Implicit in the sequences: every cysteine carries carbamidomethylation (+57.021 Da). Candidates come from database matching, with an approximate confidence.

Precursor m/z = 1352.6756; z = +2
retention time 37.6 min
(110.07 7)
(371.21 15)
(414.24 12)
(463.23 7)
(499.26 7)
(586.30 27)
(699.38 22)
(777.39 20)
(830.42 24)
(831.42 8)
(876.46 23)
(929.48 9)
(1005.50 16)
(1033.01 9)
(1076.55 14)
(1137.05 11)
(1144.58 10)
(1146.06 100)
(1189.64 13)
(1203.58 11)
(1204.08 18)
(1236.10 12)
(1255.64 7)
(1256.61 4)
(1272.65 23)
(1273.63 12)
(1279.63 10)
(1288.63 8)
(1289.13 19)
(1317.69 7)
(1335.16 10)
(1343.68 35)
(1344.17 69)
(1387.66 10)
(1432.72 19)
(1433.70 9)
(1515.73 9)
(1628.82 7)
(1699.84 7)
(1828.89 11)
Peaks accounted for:
1146.06: y20^2
1344.17: precursor-17^2
1343.68: precursor-18^2
586.30: y5
830.42: y7
876.46: b8
1272.65: y11
699.38: y6
777.39: b7
1432.72: b13
1204.08: y21^2 M+1
1005.50: b9
371.21: y3
1076.55: b10
1189.64: b11
1236.10: b22^2
414.24: b4
1203.58: y21^2
1137.05: y20-18^2
1828.89: y16
1279.63: b23^2
1144.58: y10
1387.66: y12
1515.73: y13
929.48: y8
1033.01: y18^2
1317.69: b12
110.07: imm. H
463.23: internal-PEHV
499.26: y4
1699.84: y15
1628.82: y14
Match: GLKDPEHVEALQDQSQVMLSQHSK
Probability: 99%
Close rivals: n/a
Formula: C114H186N34O40S
Error: +3.0 ppm
Explained intensity: 88%
Observed mass: 2703.337 Da
Residues whose order the peaks leave open: G1-K3, P5-E6, S15-Q16

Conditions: The sample derives from Homo sapiens. Cleavage enzyme: trypsin. Ions fragmented via HCD.